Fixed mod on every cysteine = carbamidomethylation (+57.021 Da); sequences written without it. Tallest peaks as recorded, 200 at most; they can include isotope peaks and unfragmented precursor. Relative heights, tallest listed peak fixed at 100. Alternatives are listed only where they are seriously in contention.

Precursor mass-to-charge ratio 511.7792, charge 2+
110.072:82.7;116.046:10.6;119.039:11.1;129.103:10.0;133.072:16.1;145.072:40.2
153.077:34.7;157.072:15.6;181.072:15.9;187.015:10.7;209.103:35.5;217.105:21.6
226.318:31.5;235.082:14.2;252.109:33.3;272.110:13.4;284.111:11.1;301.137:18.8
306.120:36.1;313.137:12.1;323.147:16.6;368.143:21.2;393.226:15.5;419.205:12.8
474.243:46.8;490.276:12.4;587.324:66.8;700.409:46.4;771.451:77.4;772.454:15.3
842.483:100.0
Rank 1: (+43.01)-HAALLGGGQR [85%]; alternatively something unlisted [15%]
Modified residues: carbamylation on the N-terminus
Formula: C42H71N17O13
Calculated monoisotopic mass: 1021.5417 Da
Precursor mass error: +2.1 ppm
Matched intensity: 59%
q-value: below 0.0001
Source protein: Propionyl-CoA carboxylase beta chain, mitochondrial (Pccb, Q99MN9)
Residues: 46-55
Organism: Mus musculus
Identified fragments:
  110.072 imm. H
  153.077 a1
  181.072 b1
  252.109 b2
  323.147 b3
  474.243 y5
  587.324 y6
  700.409 y7
  771.451 y8
  772.454 y8 M+1
  842.483 y9

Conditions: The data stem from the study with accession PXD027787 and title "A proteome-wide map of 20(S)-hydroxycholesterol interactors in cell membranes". Origin (species): Mus musculus. Sample details: strain: NIH3T3; material: cell lysate; extract: biotinylated 20(S)-hydroxycholesterol probe pulldown. The sample was digested using trypsin. The fragments were produced by HCD.